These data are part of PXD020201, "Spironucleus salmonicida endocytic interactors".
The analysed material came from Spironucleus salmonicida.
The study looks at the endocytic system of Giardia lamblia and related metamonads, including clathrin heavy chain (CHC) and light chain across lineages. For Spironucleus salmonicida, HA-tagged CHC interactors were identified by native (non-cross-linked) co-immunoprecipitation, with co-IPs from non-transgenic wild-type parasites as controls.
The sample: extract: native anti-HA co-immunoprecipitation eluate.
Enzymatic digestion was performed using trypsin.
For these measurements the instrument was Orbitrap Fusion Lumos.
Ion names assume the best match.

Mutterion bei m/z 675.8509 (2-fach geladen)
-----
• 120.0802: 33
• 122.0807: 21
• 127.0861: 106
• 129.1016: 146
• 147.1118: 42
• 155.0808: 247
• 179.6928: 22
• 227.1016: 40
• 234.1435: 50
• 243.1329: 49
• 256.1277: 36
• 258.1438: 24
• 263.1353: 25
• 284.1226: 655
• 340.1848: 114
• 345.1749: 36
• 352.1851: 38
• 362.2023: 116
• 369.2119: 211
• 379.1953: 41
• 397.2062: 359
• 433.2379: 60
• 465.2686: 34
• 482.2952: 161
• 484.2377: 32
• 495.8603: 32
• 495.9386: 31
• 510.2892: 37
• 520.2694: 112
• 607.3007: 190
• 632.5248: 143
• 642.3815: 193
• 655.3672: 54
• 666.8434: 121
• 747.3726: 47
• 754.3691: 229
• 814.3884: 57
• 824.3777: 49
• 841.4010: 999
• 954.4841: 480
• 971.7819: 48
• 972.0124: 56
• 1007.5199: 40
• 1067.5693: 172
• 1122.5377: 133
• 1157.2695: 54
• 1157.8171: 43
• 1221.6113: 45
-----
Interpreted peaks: y1 (147.1118), y2 (234.1435), y3 (362.2023), y4 (433.2379), y5 (520.2694), y6 (607.3007), y7 (754.3691), y8 (841.4010), y9 (954.4841), y10 (1067.5693), b2 (155.0808), b3 (284.1226), b4 (397.2062), b5 (510.2892), y1-18 (129.1016), y3-17 (345.1749), y8-17 (824.3777), b4-18 (379.1953), a2 (127.0861), a3 (256.1277), a4 (369.2119), a5 (482.2952), precursor-18^2 (666.8434), internal PE (227.1016), internal EL (243.1329), internal PEL (340.1848), immonium F (120.0802)
Match: GPELISFSSAQSK
Conf.: 99%
Mods: none | Elemental formula: C59H95N15O21 | Theoretical neutral mass: 1349.6827 Da | Precursor mass error: +3.4 ppm | Bonds covered: 11 of 12 | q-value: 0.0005 | Protein's organism: Spironucleus salmonicida